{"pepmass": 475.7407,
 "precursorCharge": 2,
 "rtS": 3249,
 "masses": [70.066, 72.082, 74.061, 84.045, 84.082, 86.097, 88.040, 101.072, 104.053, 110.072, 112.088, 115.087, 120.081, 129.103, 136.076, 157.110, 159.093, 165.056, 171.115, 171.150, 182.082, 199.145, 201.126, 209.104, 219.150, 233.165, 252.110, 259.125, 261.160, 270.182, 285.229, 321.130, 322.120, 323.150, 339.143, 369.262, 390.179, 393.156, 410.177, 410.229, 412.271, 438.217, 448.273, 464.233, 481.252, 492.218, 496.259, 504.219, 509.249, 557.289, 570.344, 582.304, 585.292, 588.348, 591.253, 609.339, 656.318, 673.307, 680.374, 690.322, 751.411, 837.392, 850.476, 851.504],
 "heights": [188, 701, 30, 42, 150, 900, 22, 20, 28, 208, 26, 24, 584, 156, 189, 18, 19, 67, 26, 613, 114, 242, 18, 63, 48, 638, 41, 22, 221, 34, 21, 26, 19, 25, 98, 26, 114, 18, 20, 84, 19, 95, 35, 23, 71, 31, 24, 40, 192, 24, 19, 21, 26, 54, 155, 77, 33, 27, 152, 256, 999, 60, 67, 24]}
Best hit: LFVSNHAY (confidence 0.99)
Precursor error: +1.1 ppm; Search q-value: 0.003; Source protein: Fructose-bisphosphate aldolase A (ALDOA, P04075); Residues: 357-364; Organism: Homo sapiens; Measured neutral mass: 949.467 Da
Peak identities: 72.082 is immonium V, 86.097 is immonium L/I, 110.072 is immonium H, 120.081 is immonium F, 136.076 is immonium Y, 182.082 is y1, 209.104 is internal HA, 233.165 is a2, 252.110 is internal NH, 261.160 is b2, 321.130 is internal SNH-H2O, 323.150 is internal NHA, 339.143 is internal SNH, 390.179 is y3, 410.177 is internal SNHA, 504.219 is y4, 591.253 is y5, 690.322 is y6, 837.392 is y7

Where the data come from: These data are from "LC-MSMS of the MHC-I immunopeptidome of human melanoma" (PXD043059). Sample origin: Homo sapiens. Protease: none. The spectra were recorded on orbitrap.